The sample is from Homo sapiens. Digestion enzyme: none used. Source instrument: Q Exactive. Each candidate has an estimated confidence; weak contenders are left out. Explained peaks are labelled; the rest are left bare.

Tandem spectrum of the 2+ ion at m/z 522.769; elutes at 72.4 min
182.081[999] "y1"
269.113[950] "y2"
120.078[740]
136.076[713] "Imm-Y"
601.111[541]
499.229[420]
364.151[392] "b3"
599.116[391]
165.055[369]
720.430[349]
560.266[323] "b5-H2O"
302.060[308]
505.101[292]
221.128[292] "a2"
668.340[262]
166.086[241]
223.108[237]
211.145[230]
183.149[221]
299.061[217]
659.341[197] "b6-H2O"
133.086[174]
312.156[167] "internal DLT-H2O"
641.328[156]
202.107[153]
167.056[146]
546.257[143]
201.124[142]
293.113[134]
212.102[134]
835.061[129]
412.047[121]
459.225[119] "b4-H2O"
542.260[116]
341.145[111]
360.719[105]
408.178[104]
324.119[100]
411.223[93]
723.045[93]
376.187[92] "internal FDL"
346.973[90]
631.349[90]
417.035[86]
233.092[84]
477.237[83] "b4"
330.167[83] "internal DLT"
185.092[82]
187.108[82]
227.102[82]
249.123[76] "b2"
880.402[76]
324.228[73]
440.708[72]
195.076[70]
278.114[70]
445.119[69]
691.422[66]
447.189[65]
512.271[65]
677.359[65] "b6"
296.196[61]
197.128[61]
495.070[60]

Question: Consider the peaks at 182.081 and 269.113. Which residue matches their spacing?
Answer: Observed difference: 87.032. Matching residue: serine (S). Residue mass: 87.032.

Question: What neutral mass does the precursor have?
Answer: 1043.523 Da = 2 × (m/z − 1.00728).

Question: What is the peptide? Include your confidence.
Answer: TFDLTVVSY
Match probability: 0.99

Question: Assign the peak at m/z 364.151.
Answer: The peak at m/z 364.151 belongs to b3, i.e. the first 3 residues (TFD), charge 1+.